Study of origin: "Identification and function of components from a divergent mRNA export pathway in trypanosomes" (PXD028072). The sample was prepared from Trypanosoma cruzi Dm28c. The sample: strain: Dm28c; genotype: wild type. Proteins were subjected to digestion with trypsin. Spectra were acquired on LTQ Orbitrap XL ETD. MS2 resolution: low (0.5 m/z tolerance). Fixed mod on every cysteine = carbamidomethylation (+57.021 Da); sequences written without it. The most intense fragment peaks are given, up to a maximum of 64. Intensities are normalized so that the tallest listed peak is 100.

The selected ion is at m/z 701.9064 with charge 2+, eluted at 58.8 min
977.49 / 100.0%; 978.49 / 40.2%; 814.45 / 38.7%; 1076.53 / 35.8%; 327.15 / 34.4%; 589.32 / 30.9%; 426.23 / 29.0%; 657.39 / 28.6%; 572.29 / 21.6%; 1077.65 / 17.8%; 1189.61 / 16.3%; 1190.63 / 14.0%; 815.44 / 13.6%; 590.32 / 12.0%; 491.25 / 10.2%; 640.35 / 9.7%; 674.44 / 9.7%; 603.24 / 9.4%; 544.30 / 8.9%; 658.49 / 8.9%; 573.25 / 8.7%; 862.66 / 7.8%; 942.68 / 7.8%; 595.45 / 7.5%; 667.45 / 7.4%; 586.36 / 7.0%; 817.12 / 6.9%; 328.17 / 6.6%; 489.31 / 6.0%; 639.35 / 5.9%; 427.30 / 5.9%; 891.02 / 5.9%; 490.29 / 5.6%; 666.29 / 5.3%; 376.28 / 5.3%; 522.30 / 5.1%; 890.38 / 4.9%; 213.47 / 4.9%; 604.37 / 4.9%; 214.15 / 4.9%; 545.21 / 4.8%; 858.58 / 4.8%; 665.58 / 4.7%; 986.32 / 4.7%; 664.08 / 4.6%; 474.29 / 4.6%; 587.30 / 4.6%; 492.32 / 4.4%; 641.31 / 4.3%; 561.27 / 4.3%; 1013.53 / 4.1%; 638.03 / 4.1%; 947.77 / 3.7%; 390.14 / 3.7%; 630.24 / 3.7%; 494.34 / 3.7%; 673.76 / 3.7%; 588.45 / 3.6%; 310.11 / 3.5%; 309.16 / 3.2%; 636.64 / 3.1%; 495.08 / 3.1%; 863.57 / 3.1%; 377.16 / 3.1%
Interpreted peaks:
mz,ion
390.14,y(3)
491.25,y(4)
814.45,y(7)
977.49,y(8)
489.31,y(8)++
1076.53,y(9)
1189.61,y(10)
595.45,y(10)++
214.15,b(2)
327.15,b(3)
426.23,b(4)
589.32,b(5)
1013.53,b(9)
309.16,b(3)-H2O
310.11,b(3)-NH3
572.29,b(5)-NH3
561.27,a(5)
674.44,a(6)
427.30,b(4) iso1
492.32,y(4) iso1
573.25,b(5)-NH3 iso1
590.32,b(5) iso1
815.44,y(7) iso1
978.49,y(8) iso1
1077.65,y(9) iso1
1190.63,y(10) iso1
Rank 1: NVLVYIPITTNR
Confidence: 0.98
Modified residues: none | Elemental formula: C64H107N17O18 | Calculated monoisotopic mass: 1401.7980 Da | Mass error: +0.2 ppm | Matched intensity: 68% | Protein match: ATP synthase F1 subunit gamma protein (TCDM_04251, V5BLX9) | Taxon: Trypanosoma cruzi